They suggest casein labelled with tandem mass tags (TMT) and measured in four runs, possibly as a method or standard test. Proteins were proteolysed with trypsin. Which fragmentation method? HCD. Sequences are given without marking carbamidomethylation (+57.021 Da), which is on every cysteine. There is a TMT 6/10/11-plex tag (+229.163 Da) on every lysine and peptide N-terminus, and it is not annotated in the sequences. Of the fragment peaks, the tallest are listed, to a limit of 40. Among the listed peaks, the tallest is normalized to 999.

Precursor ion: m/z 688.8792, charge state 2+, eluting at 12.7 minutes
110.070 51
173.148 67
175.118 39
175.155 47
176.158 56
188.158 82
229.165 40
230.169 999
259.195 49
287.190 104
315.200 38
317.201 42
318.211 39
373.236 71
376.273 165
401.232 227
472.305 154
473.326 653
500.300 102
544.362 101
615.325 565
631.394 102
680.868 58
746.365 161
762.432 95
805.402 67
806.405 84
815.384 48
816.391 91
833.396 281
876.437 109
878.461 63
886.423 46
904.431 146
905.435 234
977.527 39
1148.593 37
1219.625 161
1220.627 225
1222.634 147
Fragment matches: 376.273 -> y1, 473.326 -> y2, 544.362 -> y3, 631.394 -> y4, 762.432 -> y5, 287.190 -> b1, 401.232 -> b2, 500.300 -> b3, 615.325 -> b4, 746.365 -> b5, 833.396 -> b6, 904.431 -> b7, 815.384 -> b6-H2O, 886.423 -> b7-H2O, 259.195 -> a1, 373.236 -> a2, 472.305 -> a3, 805.402 -> a6, 876.437 -> a7, 230.169 -> cleaved tag
Proposed peptides:
1) GNVDMSAPK (prob. 99%)
Molecular formula: C53[13C]8H103N13[15N]2O18S | Precursor mass error: -7.0 ppm | Backbone bonds with an ion: 8 of 8 | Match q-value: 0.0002 | Precursor neutral mass: 1375.744 Da | Stretches of unproven order: none